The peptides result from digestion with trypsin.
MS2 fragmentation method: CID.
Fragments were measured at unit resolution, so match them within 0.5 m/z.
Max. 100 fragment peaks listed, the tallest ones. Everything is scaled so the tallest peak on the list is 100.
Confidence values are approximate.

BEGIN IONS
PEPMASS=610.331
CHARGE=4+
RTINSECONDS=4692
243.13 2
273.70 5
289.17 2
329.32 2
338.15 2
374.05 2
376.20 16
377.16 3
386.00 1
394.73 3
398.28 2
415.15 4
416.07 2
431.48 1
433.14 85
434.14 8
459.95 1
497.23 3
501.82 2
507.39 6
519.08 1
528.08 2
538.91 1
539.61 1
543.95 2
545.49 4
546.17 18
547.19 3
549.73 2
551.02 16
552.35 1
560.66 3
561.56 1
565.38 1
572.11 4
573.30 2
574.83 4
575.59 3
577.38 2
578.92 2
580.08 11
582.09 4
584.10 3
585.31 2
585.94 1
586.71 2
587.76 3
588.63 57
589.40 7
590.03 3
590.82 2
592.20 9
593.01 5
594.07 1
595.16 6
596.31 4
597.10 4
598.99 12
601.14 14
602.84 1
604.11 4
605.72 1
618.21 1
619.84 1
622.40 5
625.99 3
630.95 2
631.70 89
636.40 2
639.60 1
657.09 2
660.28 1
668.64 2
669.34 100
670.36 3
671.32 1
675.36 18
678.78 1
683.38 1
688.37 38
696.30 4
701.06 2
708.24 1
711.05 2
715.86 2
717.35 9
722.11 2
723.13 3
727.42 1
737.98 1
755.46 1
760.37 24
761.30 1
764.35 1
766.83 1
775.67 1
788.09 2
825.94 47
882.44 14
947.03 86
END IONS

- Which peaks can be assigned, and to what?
  m/z 376.20: y3
m/z 433.14: y4
m/z 546.17: y5
m/z 675.36: y6
m/z 760.37: b11^2+
m/z 825.94: b12^2+
m/z 947.03: b14^2+
m/z 415.15: y4-H2O
m/z 882.44: b13^2+ or b6-H2O
m/z 377.16: y3 isotope
m/z 434.14: y4 isotope
m/z 547.19: y5 isotope

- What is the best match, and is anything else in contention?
  [+229.1629]-IENISNLHQLQMLELGSNR
Estimated confidence: 99%
Close rivals: none

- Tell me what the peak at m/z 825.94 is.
  Peak m/z 825.94 -> b12^2+: the first 12 residues (IENISNLHQLQM), charge 2+.

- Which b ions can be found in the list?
  b11, b12 and b14.